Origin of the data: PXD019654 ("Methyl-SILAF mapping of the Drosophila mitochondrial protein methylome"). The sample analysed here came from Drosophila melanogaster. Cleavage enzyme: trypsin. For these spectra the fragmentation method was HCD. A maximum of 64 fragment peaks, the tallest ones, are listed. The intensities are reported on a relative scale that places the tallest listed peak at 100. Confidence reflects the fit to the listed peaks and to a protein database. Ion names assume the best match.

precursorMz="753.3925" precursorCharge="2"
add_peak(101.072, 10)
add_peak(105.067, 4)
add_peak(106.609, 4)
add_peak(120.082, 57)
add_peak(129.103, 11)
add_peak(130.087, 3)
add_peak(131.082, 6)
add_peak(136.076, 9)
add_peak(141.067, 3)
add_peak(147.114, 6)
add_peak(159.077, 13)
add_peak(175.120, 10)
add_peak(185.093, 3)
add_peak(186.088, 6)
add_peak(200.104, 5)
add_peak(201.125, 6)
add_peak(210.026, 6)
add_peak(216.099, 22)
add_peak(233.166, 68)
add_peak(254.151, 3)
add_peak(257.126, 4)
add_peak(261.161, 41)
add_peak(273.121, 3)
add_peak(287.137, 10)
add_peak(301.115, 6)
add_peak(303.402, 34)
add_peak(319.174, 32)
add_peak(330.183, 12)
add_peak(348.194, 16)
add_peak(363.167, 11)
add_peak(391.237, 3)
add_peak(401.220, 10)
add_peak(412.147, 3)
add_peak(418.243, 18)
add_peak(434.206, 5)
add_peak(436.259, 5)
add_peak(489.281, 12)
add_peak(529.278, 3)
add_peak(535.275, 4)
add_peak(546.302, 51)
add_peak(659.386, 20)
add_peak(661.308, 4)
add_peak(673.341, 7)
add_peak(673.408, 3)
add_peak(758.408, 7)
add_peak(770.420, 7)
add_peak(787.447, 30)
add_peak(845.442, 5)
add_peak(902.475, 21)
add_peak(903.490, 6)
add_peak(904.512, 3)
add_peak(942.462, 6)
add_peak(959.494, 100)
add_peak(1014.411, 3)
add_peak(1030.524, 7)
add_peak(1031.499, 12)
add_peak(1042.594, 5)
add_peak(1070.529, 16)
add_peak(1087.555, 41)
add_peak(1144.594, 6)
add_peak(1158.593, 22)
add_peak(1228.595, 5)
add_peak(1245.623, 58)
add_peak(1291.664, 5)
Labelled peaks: 175.120: y1+, 319.174: y3+, 418.243: y4+, 489.281: y5+, 546.302: y6+, 659.386: y7+, 787.447: y8+, 902.475: y9+, 959.494: y10+, 1087.555: y11+, 1158.593: y12+, 1245.623: y13+, 261.161: b2+, 348.194: b3+, 770.420: y8-NH3+, 535.275: y11-H2O++, 1228.595: y13-NH3+, 330.183: b3-H2O+, 401.220: b4-H2O+, 529.278: b5-H2O+, 1070.529: b11-H2O+, 233.166: a2+, 131.082: internal-SA-CO, 141.067: internal-SA-H2O, 159.077: internal-SA, 186.088: internal-QG, 200.104: internal-AQ, 201.125: internal-LS, 257.126: internal-AQG, 287.137: internal-SAQ, 301.115: internal-QGD, 101.072: Q immonium, 120.082: F immonium
Possible sequences: {"FLSAQGDQLGAVGSR": 0.99}
Modifications: none
Formula: C64H104N20O22
Calculated mass: 1504.7634 Da
Mass error: +4.7 ppm
Intensity explained: 77%
Bond coverage: 12 of 14
Protein: GM14617p (Mccc1, Q9V9T5)
Location: 611-625
Neutral mass: 1504.770 Da
Order not shown by the fragments: F1-L2, G13-S14